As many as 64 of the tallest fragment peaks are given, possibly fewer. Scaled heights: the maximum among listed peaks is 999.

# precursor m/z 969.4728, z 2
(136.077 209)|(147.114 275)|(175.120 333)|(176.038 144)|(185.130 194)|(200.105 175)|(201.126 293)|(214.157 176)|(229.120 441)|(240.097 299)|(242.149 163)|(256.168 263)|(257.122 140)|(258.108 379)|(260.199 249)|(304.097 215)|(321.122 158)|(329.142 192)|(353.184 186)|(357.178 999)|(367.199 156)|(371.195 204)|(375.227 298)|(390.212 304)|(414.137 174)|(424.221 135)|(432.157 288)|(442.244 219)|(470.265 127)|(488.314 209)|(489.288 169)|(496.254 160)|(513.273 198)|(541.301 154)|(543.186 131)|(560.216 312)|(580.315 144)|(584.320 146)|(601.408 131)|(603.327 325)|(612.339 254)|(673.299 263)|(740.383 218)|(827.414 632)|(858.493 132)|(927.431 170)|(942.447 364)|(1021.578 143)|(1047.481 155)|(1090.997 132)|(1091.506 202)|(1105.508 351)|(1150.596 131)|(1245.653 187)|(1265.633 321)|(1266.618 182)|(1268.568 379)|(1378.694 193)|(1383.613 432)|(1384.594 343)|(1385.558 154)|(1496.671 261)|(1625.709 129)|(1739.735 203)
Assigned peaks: 136.077 Imm-Y, 147.114 y1, 176.038 b1, 240.097 b2-64, 260.199 y2, 304.097 b2, 353.184 int(QEL-18), 357.178 int(QLD), 371.195 int(QEL), 375.227 y3, 432.157 b3, 488.314 y4, 543.186 b4-17, 560.216 b4, 673.299 b5, 858.493 y7, 1150.596 y9, 1265.633 y10, 1378.694 y11
Sequence: (fo)-M(ox)QQQLDEYQELLDIK (confidence 90%)
Elemental formula: C83H132N20O31S | Calculated monoisotopic mass: 1936.9088 Da | Mass error: +11.5 ppm | Matched intensity: 33% | Backbone bonds with an ion: 11 of 14 | Taxon: Homo sapiens | Precursor neutral mass: 1936.931 Da | Order taken from the database: E7-Y8, Q9-L11

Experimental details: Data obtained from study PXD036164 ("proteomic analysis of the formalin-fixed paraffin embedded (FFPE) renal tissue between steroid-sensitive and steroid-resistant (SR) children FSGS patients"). Sample source (organism): Homo sapiens. The sample: material: kidney biopsy, formalin-fixed paraffin-embedded; clinical group: focal segmental glomerulosclerosis (children). The sample was digested using trypsin. Spectra were acquired by HCD fragmentation; the instrument was Q Exactive HF.